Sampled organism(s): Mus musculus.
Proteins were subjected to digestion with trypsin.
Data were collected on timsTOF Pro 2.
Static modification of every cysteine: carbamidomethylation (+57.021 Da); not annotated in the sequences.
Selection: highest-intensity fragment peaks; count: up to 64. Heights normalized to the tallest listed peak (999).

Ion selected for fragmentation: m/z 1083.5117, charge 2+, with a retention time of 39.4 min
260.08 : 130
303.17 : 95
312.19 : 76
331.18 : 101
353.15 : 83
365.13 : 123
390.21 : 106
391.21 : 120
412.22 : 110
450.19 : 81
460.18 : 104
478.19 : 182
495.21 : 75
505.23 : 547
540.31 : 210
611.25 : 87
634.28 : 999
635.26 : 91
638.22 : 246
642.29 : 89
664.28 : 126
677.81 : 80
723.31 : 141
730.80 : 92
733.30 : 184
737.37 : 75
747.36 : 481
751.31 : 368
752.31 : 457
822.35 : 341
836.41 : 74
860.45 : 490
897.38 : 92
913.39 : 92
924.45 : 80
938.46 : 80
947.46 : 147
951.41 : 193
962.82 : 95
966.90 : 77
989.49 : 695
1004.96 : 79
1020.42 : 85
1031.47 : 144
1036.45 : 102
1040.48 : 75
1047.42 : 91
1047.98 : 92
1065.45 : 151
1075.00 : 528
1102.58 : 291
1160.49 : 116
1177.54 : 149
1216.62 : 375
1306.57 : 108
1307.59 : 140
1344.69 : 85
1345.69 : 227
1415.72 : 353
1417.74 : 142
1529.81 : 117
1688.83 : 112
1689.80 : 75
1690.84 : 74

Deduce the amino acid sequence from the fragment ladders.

The neutral mass of the precursor (m/z 1083.5117, 2+) is 2165.009 Da.

y ions, from the C-terminus, starting at water plus a proton (19.018):
y2 303.17: +284.15 = a gap that may be Q + R (this step gives no order)
y3 390.21: +87.04 = S
y4 505.23: +115.02 = D
y5 634.28: +129.05 = E
y6 747.36: +113.08 = L/I
y7 860.45: +113.09 = L/I
y8 989.49: +129.04 = E
y9 1102.58: +113.09 = L/I
y10 1216.62: +114.04 = N
y11 1344.69: +128.07 = Q
y12 1415.72: +71.03 = A
y14 1688.83: +273.11 = a gap that may be C(+57.02) + L/I, or S + W (this step gives no order)
MH+ minus the last y ion: 477.19 = unidentified residues

Start at 1.007 (a proton) and follow the b series from the N-terminus:
b? 478.19: +477.18 = unidentified residues
b? 638.22: +160.03 = C(+57.02)
b? 751.31: +113.09 = L/I
b? 822.35: +71.04 = A
b? 1177.54: +355.19 = unidentified residues
b? 1306.57: +129.03 = E

The steps fix [gap 477.18]CLAQNLELLEDS[gap 284.15], where a mass stands for residues that they leave open. Any L could be I.

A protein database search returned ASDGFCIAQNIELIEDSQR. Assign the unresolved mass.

477.18 Da is ASDGF, whose residues add up to 477.186.
284.15 Da is QR, whose residues add up to 284.160.
Peptide mass: 2165.006 Da (calculated).

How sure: 99%
Peaks accounted for: 303.17 (y(2)), 365.13 (internal GFC), 390.21 (y(3)), 460.18 (b(5)-H2O), 478.19 (b(5)), 505.23 (y(4)), 634.28 (y(5)), 638.22 (b(6)), 733.30 (b(7)-H2O), 747.36 (y(6)), 751.31 (b(7)), 822.35 (b(8)), 836.41 (y(14)-NH3++), 860.45 (y(7)), 938.46 (y(16)-NH3++), 989.49 (y(8)), 1047.42 (b(10)-NH3), 1047.98 (y(18)++), 1075.00 (precursor-NH3++), 1102.58 (y(9)), 1160.49 (b(11)-NH3), 1177.54 (b(11)), 1216.62 (y(10)), 1306.57 (b(12)), 1344.69 (y(11)), 1415.72 (y(12)), 1688.83 (y(14))